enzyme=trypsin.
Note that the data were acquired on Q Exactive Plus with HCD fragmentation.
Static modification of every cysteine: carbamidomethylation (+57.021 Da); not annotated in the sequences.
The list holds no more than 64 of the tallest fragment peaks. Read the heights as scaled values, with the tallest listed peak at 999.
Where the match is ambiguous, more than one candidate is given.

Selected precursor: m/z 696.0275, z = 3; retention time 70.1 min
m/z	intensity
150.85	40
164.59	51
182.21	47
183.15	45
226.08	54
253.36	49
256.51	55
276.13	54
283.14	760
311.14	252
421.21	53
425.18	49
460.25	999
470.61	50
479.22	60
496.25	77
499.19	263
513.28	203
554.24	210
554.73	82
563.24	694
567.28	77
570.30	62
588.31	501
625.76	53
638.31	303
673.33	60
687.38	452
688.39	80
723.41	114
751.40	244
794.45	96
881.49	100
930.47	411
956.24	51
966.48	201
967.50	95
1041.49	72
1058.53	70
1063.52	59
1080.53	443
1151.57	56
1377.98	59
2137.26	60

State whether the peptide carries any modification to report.
No modifications to list.

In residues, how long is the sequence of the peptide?
18 residues.

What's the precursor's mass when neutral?
2085.061 Da, i.e. (m/z − 1.00728) × 3.

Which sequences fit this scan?
1. KQQQPLASFQNEVQPSTR (prob. 0.99)

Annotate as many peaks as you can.
* 276.13 = internal-FQ
* 460.25 = y4
* 496.25 = b4-NH3
* 513.28 = b4
* 570.30 = y5-H2O
* 588.31 = y5
* 673.33 = y12-H2O++
* 687.38 = y6
* 723.41 = b6
* 794.45 = b7
* 881.49 = b8
* 930.47 = y8
* 1041.49 = y9-NH3
* 1058.53 = y9

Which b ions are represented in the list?
b4, b6, b7 and b8.